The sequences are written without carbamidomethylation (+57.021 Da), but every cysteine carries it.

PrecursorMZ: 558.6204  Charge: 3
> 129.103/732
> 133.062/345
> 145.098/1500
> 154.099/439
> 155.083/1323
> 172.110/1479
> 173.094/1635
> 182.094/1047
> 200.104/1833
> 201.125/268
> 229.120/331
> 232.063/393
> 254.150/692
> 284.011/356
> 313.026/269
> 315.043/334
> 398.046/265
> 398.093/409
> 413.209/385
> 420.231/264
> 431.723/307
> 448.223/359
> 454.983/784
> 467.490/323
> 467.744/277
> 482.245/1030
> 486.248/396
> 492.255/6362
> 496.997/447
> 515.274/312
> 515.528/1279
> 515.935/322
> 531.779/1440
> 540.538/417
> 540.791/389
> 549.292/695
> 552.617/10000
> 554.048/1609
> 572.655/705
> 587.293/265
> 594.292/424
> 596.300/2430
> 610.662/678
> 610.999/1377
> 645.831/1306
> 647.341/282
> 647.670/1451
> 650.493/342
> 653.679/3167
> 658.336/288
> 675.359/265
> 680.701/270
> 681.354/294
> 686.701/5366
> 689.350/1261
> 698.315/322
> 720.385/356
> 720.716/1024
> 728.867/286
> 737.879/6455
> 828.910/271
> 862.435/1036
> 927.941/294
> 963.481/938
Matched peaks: y7 (862.44); y7^2 (431.72); y8 (963.48); y8^2 (482.25); y9^2 (531.78); y10^2 (596.30); y11^2 (645.83); y12^2 (689.35); y13^2 (737.88); y13^3 (492.26); y14^3 (515.94); b2 (200.10); y10-H2O^2 (587.29); y13-H2O^2 (728.87); b2-H2O (182.09); b6-H2O (594.29); a2 (172.11); p-H2O^3 (552.62); int(VT) (201.13); int(VE) (229.12); int(PSVE) (413.21)
Peptide call: QAPSVEVTDEDTVKR
Confidence: 99%
Modifications: none; Chemical formula: C69H116N20O28; Organism: Homo sapiens; Observed mass: 1672.839 Da; Order not shown by the fragments: D9-R15

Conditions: Sample from Homo sapiens. The spectra were recorded with HCD fragmentation.